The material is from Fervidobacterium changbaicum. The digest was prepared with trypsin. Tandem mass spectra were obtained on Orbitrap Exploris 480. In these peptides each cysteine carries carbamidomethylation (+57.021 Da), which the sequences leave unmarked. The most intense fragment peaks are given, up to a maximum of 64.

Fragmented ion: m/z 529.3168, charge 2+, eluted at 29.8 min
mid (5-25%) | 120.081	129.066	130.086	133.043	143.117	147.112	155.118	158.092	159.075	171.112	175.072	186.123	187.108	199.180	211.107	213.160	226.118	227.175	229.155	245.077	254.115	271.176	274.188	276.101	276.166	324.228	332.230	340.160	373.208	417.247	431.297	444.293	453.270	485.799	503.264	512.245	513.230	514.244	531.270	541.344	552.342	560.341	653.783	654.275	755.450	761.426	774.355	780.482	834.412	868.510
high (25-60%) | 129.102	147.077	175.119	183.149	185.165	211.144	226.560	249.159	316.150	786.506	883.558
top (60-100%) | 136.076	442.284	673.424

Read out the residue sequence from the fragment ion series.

Precursor neutral mass is 1056.619 Da (m/z 529.3168, charge state 2+).

The y series is read from the C-terminus and starts from water plus a proton (19.018):
y1 147.112: +128.094 = K
y3 332.230: +185.118 = tentatively G + K, order unknown
y4 431.297: +99.067 = V
y5 560.341: +129.044 = E
y6 673.424: +113.083 = L/I
y7 786.506: +113.082 = L/I
y8 883.558: +97.052 = P
Beyond the last y ion, up to the whole peptide (MH+): 174.07 = perhaps S + S

That gives {174.07}PLLEV{185.118}K; these steps do not settle the rest. Read L as L or I.

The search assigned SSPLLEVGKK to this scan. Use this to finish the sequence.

SS accounts for the 174.07 gap (calc. 174.064).
GK accounts for the 185.118 gap (calc. 185.116).
Whole peptide: calculated 1056.618 Da, measured 1056.619.

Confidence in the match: 0.99
Fragment assignments: 442.284 (y8++), 673.424 (y6), 129.102 (y1-H2O), 883.558 (y8), 147.077 (a2), 786.506 (y7), 560.341 (y5), 175.072 (b2), 147.112 (y1), 431.297 (y4), 130.086 (y1-NH3), 453.270 (internal PLLE), 332.230 (y3), 254.115 (b3-H2O), 485.799 (y9++), 324.228 (internal PLL), 552.342 (internal PLLEV)